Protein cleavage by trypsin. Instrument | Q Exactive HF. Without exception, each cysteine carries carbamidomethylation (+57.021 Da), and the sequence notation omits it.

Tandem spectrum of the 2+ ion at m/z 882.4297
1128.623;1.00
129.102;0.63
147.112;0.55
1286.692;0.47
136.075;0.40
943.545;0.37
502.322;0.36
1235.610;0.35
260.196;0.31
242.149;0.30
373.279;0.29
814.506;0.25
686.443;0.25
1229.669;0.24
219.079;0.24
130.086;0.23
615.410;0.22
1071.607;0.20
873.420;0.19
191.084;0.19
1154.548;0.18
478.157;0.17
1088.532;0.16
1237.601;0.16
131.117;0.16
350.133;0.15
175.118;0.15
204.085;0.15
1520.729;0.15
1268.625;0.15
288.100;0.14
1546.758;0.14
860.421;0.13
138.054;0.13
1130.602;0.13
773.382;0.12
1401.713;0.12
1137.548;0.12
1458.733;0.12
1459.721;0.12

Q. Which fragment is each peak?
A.
147.11	y1
260.20	y2
373.28	y3
502.32	y4
615.41	y5
686.44	y6
814.51	y7
943.55	y8
1071.61	y9
1128.62	y10
1229.67	y11
1286.69	y12
1401.71	y13
1458.73	y14
773.38	y15^2+
219.08	b2
478.16	b5
129.10	y1-H2O
130.09	y1-NH3
288.10	b3-H2O
191.08	a2
873.42	prec-H2O^2+

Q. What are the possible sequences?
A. MSSGDGTGQEQALELLK - 99%

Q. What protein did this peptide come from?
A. Transcription elongation factor (100115830, A0A7M7LLC7), residues 17 to 33.